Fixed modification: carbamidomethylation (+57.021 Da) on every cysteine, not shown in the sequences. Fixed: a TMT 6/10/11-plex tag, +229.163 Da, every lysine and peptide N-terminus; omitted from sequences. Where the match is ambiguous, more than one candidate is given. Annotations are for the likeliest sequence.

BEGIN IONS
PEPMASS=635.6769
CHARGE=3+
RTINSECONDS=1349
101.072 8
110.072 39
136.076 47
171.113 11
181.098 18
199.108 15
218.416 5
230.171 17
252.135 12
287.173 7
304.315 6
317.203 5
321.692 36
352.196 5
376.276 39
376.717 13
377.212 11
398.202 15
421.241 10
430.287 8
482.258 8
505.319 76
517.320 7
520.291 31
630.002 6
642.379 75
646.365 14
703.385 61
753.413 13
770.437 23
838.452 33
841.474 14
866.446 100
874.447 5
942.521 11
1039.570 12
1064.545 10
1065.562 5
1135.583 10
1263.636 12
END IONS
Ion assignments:
y1 +K	376.276
y2 +E	505.319
y3 +H	642.379
y3++	321.692
y4 +Q	770.437
y5 +A	841.474
y5++	421.241
y6 +T	942.521
y7 +P	1039.570
y7++	520.291
b1 +S	317.203
b2 +L	430.287
b3 +S	517.320
b4 +E	646.365
b5 +G	703.385
b6 +Y	866.446
b8 +PT	1064.545
b9 +A	1135.583
b10 +Q	1263.636
y4-NH3	753.413
y4-H2O++	376.717
y4-NH3++	377.212
a6	838.452
precursor-NH3+++	630.002
int. PT-CO	171.113
int. PT-H2O	181.098
int. PT	199.108
int. PTAQ	398.202
Q immonium	101.072
H immonium	110.072
Y immonium	136.076
whole tag	230.171
Peptide call: SLSEGYPTAQHEK
Confidence in the match: 99%
Not ruled out: nothing close
Precursor mass error: +2.3 ppm
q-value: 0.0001
Protein match: Very long-chain specific acyl-CoA dehydrogenase, mitochondrial (Acadvl, P45953)
Residues: 588-600

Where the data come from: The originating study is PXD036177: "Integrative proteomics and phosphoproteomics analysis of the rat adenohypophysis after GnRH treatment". Sample source (organism): Rattus norvegicus. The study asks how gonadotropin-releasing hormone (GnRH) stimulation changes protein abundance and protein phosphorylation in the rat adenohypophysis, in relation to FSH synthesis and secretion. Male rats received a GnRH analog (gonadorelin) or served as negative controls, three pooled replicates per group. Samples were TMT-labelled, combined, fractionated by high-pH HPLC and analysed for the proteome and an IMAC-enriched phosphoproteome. Sample details: material: adenohypophysis; multiplexed conditions: negative control and GnRH (gonadorelin) treated. Proteins were subjected to digestion with trypsin. Spectra were recorded on Q Exactive HF using HCD fragmentation.